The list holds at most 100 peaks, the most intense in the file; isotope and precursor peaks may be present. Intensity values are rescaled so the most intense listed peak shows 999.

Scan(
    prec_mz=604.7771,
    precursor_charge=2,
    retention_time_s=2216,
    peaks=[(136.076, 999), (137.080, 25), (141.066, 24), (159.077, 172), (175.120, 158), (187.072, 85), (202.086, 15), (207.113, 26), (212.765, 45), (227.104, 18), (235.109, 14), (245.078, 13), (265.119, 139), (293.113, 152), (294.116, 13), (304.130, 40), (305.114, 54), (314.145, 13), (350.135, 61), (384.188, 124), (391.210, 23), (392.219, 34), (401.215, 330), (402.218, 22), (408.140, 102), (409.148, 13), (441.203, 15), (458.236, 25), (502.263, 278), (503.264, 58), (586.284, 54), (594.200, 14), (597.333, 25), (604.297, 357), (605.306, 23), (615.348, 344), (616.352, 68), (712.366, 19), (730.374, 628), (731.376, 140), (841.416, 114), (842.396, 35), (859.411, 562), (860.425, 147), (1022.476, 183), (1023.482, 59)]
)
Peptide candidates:
1. DAYEDLTPER [99%]
Modified residues: none | Monoisotopic mass: 1207.5357 Da | Intensity explained: 85% | Bonds covered: 7 of 9 | Taxon: Brucella abortus | Precursor neutral mass: 1207.540 Da | Order taken from the database: D1-A2, P8-E9
Ion assignments:
175.120: y1
401.215: y3
502.263: y4
615.348: y5
730.374: y6
859.411: y7
1022.476: y8
187.072: b2
350.135: b3
594.200: b5
384.188: y3-NH3
597.333: y5-H2O
712.366: y6-H2O
841.416: y7-H2O
842.396: y7-NH3
159.077: a2
207.113: int AY-CO
227.104: int PE
235.109: int AY
245.078: int ED
265.119: int YE-CO
293.113: int YE
408.140: int YED
136.076: Imm-Y
137.080: Imm-Y isotope
294.116: int YE isotope
402.218: y3 isotope
503.264: y4 isotope
616.352: y5 isotope
731.376: y6 isotope
1023.482: y8 isotope

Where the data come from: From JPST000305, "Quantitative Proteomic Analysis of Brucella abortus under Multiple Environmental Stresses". This one is from Brucella abortus. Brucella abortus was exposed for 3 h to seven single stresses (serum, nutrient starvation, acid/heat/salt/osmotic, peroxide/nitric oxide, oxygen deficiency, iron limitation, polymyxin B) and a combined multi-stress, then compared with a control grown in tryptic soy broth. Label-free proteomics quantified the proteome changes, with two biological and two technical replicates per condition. Sample details: strain: 104-M; material: cells. The proteins had been digested by trypsin. Note that the instrument was Q Exactive.